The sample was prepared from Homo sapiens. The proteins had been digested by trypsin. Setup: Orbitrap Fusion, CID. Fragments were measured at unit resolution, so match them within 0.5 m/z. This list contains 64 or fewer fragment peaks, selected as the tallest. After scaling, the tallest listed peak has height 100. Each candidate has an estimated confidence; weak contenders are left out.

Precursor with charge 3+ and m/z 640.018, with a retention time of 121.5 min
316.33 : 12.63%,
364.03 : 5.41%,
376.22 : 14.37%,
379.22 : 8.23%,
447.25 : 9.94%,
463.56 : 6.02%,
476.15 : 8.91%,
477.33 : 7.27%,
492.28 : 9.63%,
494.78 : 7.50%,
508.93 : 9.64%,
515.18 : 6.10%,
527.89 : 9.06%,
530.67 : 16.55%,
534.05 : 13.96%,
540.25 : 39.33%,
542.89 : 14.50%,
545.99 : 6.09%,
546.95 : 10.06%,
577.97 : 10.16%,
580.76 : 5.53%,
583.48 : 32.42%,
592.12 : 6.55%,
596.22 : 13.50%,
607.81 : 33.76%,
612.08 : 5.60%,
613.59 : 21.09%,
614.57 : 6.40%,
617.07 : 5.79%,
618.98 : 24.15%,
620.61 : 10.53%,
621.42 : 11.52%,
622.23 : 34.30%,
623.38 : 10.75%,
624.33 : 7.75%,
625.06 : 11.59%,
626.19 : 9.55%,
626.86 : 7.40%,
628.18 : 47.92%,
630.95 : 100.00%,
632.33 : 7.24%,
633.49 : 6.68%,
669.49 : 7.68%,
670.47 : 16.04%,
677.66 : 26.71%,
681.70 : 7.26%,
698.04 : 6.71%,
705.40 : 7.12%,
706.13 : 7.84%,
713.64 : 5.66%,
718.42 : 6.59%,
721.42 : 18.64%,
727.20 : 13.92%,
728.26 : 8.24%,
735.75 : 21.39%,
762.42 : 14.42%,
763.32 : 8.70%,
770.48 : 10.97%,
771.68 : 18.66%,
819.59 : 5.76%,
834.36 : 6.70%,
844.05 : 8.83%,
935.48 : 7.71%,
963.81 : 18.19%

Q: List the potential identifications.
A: [TMT6plex]-MPK[Acetyl]VQQTVQDLFGR (99%)

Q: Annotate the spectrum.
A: y3 at 379.22; y4 at 492.28; b7-18^2 at 534.05; b7^2 at 542.89; b8-18^2 at 583.48; b3 at 628.18; y6-17 at 718.42; b11^2 or y13-18^2 at 770.48; b12^2 at 844.05; y8 at 935.48